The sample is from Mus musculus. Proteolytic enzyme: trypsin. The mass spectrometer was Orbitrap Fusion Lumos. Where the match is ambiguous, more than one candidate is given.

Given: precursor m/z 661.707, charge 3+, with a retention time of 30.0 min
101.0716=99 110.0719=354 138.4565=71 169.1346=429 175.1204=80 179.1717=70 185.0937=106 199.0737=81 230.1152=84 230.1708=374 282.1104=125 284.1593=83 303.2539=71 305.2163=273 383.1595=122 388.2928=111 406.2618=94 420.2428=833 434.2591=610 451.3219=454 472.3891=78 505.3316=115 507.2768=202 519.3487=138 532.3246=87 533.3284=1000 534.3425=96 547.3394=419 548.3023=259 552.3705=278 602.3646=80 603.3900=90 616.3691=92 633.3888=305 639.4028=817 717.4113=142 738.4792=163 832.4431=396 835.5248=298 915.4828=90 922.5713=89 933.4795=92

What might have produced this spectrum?
[TMTpro]-DIPSDTQSPVSTK[TMTpro]
ID confidence: confident, 99%

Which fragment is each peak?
{"Q immonium": 101.0716, "PS internal": 185.0937, "TQ internal": 230.1152, "SPV internal": 284.1593, "cleaved tag": 305.2163, "b1": 420.2428, "y1": 451.3219, "a2": 505.3316, "b2": 533.3284, "y2": 552.3705, "y3": 639.4028, "b4": 717.4113, "y4": 738.4792, "b5": 832.4431, "y5": 835.5248, "b6-H2O": 915.4828}

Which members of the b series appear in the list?
b1, b2, b4 and b5.

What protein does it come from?
Myb-binding protein 1A (Mybbp1a, Q7TPV4), residues 1157 to 1169.

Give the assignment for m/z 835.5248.
m/z 835.5248 corresponds to y5, i.e. the last 5 residues (PVSTK), charge 1+.

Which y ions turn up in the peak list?
y1, y2, y3, y4 and y5.